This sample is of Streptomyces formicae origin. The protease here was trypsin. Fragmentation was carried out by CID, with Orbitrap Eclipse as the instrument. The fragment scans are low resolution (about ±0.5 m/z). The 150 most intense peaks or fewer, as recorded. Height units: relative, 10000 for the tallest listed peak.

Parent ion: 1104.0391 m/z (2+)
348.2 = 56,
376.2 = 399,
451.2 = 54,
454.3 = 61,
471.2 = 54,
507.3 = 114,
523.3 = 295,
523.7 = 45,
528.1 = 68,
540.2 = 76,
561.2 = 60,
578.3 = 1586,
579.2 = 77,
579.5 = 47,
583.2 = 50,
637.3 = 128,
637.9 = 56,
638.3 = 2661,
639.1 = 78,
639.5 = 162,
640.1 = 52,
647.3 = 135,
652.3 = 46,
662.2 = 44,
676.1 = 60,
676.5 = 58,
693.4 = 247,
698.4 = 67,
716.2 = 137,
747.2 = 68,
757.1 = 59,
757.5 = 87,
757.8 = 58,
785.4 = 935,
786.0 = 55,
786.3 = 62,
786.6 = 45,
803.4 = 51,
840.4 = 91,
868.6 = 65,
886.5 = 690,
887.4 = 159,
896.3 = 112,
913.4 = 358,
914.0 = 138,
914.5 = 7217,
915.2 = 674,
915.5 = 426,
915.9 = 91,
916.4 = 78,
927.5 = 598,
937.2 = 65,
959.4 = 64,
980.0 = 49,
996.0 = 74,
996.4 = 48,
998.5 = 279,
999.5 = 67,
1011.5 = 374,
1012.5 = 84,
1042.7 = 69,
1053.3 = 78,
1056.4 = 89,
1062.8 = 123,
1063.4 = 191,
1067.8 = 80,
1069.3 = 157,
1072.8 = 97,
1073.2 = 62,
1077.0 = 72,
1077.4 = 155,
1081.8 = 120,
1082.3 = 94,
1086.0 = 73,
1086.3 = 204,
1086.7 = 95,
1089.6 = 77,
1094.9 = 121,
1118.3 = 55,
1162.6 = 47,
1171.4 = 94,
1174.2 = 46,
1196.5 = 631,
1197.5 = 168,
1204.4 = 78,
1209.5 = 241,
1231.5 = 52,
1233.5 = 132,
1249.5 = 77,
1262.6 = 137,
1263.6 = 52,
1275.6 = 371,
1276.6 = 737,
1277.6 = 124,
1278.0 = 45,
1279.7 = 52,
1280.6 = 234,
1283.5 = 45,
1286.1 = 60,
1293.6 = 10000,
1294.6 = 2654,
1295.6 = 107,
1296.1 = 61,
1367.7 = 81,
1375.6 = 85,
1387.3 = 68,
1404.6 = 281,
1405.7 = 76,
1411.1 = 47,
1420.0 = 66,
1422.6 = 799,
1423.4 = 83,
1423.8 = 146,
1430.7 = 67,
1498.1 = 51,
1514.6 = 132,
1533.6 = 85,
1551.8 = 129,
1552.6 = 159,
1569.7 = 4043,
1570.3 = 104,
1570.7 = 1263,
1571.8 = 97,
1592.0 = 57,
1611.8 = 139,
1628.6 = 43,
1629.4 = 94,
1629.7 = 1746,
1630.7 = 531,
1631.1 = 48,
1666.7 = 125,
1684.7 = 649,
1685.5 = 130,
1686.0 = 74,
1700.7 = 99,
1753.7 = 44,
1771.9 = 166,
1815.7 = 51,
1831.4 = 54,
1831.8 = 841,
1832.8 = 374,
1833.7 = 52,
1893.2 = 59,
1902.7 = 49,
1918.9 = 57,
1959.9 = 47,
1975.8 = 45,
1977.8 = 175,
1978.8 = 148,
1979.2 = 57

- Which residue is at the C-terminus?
  R, arginine.

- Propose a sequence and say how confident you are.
  * [TMTpro]-AFDFEPPTASFDAAFNR	secure, 99%

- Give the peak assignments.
  578.3 y5; 693.4 y6; 927.5 y8; 998.5 y9; 1196.5 y11; 1293.6 y12; 1422.6 y13; 1569.7 y14; 1684.7 y15; 1831.8 y16; 376.2 b1; 523.3 b2; 638.3 b3; 785.4 b4; 914.5 b5; 1011.5 b6; 1209.5 b8; 1280.6 b9; 1629.7 b12; 1275.6 y12-H2O; 1276.6 y12-NH3; 1404.6 y13-H2O; 886.5 a5; 579.2 y5 M+1; 999.5 y9 M+1; 1012.5 b6 M+1; 1197.5 y11 M+1; 1277.6 y12-NH3 M+1; 1294.6 y12 M+1; 1423.4 y13 M+1; 1630.7 b12 M+1; 1685.5 y15 M+1; 1832.8 y16 M+1

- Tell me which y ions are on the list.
  y5, y6, y8, y9, y11, y12, y13, y14, y15 and y16.